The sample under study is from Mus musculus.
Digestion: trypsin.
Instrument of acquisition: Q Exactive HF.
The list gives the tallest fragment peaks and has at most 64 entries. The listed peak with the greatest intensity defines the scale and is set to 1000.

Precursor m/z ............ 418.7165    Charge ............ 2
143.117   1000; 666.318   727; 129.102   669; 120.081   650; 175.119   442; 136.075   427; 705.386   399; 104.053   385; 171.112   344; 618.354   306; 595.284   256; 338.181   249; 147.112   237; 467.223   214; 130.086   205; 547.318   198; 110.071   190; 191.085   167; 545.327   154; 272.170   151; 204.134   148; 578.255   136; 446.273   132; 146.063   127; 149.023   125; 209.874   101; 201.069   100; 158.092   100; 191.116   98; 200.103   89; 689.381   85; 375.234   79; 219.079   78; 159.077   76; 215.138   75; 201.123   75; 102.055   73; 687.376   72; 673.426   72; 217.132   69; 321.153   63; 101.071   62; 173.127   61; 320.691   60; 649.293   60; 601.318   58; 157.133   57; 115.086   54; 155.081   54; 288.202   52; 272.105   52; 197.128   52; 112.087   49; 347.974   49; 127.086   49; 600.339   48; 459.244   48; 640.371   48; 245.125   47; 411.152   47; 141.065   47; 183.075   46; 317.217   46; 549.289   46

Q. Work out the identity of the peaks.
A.
m/z 175.119: y1 +R
m/z 288.202: y2 +I
m/z 375.234: y3 +S
m/z 446.273: y4 +A
m/z 547.318: y5 +T
m/z 618.354: y6 +A
m/z 219.079: b2 +M[Oxidation]A
m/z 158.092: y1-NH3
m/z 600.339: y6-H2O
m/z 155.081: b2-CH4SO
m/z 201.069: b2-H2O
m/z 272.105: b3-H2O
m/z 191.085: a2
m/z 104.053: imm. M
m/z 112.087: imm. R-NH3

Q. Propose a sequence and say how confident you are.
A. {"M[Oxidation]AATASIR": "confident"}

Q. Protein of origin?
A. Sec1 family domain-containing protein 1 (Scfd1, Q8BRF7), residues 6 to 13.